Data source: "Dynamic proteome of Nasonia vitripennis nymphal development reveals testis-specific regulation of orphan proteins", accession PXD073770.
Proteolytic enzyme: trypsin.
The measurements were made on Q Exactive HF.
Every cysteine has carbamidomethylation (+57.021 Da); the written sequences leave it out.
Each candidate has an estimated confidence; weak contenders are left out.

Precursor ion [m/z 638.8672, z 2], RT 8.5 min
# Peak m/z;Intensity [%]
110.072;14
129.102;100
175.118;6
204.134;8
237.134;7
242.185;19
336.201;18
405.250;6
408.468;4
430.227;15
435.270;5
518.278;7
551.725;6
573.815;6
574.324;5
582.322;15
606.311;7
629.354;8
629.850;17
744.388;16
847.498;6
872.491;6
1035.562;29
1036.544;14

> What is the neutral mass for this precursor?
That works out to 1275.720 Da: (m/z − 1.00728) × 2.

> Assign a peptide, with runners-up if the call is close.
LKYKDAKPEGK, almost certain

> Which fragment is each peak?
y1-H2O (129.102); y2 (204.134); b2 (242.185); b3 (405.250); y4 (430.227); y9++ (518.278); y10-NH3++ (573.815); y10++ (582.322); y6 (629.354); precursor-H2O++ (629.850); y7 (744.388); b7 (847.498); y8 (872.491); y9 (1035.562)

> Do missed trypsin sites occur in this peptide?
The count is 2, after K2 and K4.

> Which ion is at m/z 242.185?
Peak at m/z 242.185, assigned b2: the first 2 residues (LK), charge 1+.

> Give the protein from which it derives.
Large ribosomal subunit protein uL15 (100122886, A0A7M7GCN3), residues 88 to 98.